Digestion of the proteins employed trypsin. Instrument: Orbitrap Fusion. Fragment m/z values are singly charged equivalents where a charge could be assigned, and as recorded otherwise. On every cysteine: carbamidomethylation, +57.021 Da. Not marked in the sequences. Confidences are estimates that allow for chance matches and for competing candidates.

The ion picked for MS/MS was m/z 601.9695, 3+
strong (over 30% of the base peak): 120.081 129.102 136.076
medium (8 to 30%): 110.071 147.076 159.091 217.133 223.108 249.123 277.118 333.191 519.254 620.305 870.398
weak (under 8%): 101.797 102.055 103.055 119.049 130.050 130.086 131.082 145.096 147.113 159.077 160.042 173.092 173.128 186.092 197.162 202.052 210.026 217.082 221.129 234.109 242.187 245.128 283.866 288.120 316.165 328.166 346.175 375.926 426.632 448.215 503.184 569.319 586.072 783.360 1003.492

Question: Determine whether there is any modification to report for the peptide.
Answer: Nope.

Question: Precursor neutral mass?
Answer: The neutral mass is 1802.887 Da, from (m/z − 1.00728) × 3.

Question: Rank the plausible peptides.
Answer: FELKPFTASYTADWK - very high

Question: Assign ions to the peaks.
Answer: 102.055 (imm(E)) | 120.081 (imm(F)) | 129.102 (y1-18) | 130.086 (y1-17) | 131.082 (internal AS-28) | 136.076 (imm(Y)) | 145.096 (internal TA-28) | 147.113 (y1) | 159.077 (internal AS) | 159.091 (imm(W)) | 173.092 (internal TA) | 217.133 (internal PF-28) | 242.187 (internal LK) | 245.128 (internal PF) | 249.123 (a2) | 277.118 (b2) | 288.120 (internal TAD) | 316.165 (y2-17) | 328.166 (internal PFT-18) | 333.191 (y2) | 346.175 (internal PFT) | 448.215 (y3) | 519.254 (y4) | 620.305 (y5) | 783.360 (y6) | 870.398 (y7)

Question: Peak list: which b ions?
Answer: b2.

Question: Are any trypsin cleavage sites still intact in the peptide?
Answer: There are none.